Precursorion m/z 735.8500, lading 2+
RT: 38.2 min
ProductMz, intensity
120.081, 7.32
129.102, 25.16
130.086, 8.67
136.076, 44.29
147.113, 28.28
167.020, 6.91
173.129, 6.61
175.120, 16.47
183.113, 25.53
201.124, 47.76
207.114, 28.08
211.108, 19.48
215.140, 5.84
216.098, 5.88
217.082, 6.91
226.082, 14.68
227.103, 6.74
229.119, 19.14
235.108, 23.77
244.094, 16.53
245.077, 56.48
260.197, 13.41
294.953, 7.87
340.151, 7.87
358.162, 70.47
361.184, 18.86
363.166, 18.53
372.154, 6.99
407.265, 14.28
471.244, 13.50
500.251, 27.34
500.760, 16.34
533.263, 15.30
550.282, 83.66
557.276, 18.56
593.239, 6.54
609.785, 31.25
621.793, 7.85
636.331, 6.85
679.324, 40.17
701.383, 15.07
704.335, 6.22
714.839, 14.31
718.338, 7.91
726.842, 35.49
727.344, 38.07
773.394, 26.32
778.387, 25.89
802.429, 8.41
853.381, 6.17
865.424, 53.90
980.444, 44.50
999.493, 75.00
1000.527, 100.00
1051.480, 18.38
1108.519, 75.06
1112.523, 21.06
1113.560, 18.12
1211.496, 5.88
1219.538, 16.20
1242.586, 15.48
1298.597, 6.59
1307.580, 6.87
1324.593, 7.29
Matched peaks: 120.08 imm(F); 129.10 y1-H2O; 130.09 y1-NH3; 147.11 y1; 201.12 a2; 211.11 b2-H2O; 229.12 b2; 260.20 y2; 340.15 b3-H2O; 358.16 b3; 407.27 y3; 500.25 y8 2+; 557.28 y9 2+; 621.79 y10 2+; 636.33 y5; 726.84 prec-H2O 2+; 727.34 prec-NH3 2+; 773.39 y6; 999.49 y8; 1211.50 b10; 1242.59 y10; 1324.59 b11
Leading candidate: EVENPEHNDFLK
Estimated confidence: confident
Molecular formula: C64H95N17O23
Bond coverage: 8 of 11
From protein: Septin-2 (SEPTIN2, Q15019)
Residues: 264-275
Organism: Homo sapiens
Precursor neutral mass: 1469.685 Da
Order not fixed by the main ion series: E1-V2, P5-E6, N8-D9

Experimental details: organism=Homo sapiens. Peptide fragmentation: HCD.